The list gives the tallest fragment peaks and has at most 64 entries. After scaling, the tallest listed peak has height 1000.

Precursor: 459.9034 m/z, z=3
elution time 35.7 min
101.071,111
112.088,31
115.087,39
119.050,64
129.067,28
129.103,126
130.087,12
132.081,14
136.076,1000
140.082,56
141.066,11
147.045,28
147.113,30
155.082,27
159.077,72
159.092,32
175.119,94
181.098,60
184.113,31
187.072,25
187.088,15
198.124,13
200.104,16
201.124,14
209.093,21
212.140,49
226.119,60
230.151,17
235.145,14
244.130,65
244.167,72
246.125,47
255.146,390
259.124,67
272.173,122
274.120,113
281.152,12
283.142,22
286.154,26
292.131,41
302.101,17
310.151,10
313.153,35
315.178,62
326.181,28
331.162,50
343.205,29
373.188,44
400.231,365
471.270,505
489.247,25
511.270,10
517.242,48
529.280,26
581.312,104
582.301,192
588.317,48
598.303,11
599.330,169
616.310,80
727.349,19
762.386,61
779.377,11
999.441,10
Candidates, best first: {"DKSWVYQAGAPR": "near certain, 99%"}
Molecular formula: C62H92N18O18; Monoisotopic mass: 1376.6837 Da; Bond coverage: 10 of 11; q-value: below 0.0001; Observed mass: 1376.688 Da; Order not fixed by the main ion series: D1-K2
Assignments: Q immonium = 101.07, R-NH3 immonium = 112.09, internal AG = 129.07, Y immonium = 136.08, W immonium = 159.09, y1 = 175.12, internal QA = 200.10, b2-H2O = 226.12, b2 = 244.13, internal SW-CO = 246.13, y2-NH3 = 255.15, b4^2 = 259.12, y2 = 272.17, internal SW = 274.12, internal WV = 286.15, internal YQ = 292.13, b3-H2O = 313.15, y3-NH3 = 326.18, b3 = 331.16, y3 = 343.21, y7-NH3^2 = 373.19, y4 = 400.23, y5 = 471.27, a4 = 489.25, b4 = 517.24, y6-NH3 = 582.30, a5 = 588.32, b5-H2O = 598.30, y6 = 599.33, b5 = 616.31, y7 = 762.39, b6 = 779.38

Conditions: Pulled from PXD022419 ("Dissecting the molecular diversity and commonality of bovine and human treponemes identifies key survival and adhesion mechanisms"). Conditions of this sample: material: cell pellet. The digesting enzyme was trypsin. Which instrument? Q Exactive.